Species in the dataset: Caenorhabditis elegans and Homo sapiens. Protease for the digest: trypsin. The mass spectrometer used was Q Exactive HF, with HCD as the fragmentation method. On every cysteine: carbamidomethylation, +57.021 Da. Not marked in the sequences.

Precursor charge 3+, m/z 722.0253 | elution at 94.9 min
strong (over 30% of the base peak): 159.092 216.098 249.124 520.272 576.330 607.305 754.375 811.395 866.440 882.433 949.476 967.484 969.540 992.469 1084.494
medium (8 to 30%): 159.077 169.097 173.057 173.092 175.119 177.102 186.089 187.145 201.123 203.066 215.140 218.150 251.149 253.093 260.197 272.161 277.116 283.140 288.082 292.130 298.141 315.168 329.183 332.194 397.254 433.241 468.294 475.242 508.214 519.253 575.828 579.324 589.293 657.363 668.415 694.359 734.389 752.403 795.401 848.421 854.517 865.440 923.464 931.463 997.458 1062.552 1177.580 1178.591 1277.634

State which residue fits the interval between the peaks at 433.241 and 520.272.
The peaks are 87.031 apart, matching serine (S) with residue mass 87.032.

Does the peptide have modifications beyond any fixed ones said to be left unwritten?
None to report.

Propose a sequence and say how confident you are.
SQLLHDTATLSDAGFSSTNAK
ID confidence: 0.99

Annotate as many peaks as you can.
int(TA)	173.092
int(NA)	186.089
int(TL-CO)	187.145
y(2)-NH3	201.123
int(SD)	203.066
int(TL)	215.140
b(2)	216.098
y(2)	218.150
int(LH)	251.149
int(HD)	253.093
int(GFS)	292.130
y(3)-NH3	315.168
b(3)	329.183
y(3)	332.194
y(4)	433.241
b(9)-H2O²⁺	475.242
y(5)	520.272
b(5)	579.324
y(6)-H2O	589.293
y(6)	607.305
b(6)	694.359
y(7)	754.375
b(7)	795.401
y(8)	811.395
b(8)-H2O	848.421
b(8)	866.440
y(9)	882.433
b(9)-H2O	949.476
b(9)	967.484
y(10)	997.458
b(10)-H2O	1062.552
y(11)	1084.494

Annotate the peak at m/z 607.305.
The peak at m/z 607.305 comes from y(6), that is, the last 6 residues (SSTNAK), charge 1+.

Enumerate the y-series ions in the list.
y2, y3, y4, y5, y6, y7, y8, y9, y10 and y11.

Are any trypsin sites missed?
Zero missed sites.

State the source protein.
RNA polymerase II transcription factor SIII p18 subunit (elb-1, G5ECR7, Caenorhabditis elegans), residues 57 to 77.